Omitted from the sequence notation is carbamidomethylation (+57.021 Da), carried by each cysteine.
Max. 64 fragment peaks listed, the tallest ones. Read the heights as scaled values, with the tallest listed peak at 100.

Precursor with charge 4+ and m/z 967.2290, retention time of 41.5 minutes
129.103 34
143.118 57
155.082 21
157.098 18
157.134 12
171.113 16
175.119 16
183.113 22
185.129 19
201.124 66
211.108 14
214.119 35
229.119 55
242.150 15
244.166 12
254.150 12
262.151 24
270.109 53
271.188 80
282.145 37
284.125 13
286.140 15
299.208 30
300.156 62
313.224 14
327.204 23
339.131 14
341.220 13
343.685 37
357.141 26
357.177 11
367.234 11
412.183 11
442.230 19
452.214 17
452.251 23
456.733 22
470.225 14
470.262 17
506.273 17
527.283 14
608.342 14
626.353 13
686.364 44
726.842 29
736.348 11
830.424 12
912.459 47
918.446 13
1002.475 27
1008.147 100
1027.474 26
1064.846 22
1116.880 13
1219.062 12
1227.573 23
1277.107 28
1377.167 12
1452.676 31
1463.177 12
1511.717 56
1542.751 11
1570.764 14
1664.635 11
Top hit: no peptide assigned
Neutral mass: 3864.887 Da

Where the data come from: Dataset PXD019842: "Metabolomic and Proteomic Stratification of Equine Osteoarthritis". The origin of the sample is Equus caballus. Experimental condition: material: synovial fluid; extract: native (no depletion). Peptides were produced with trypsin as the protease. Run on Q Exactive.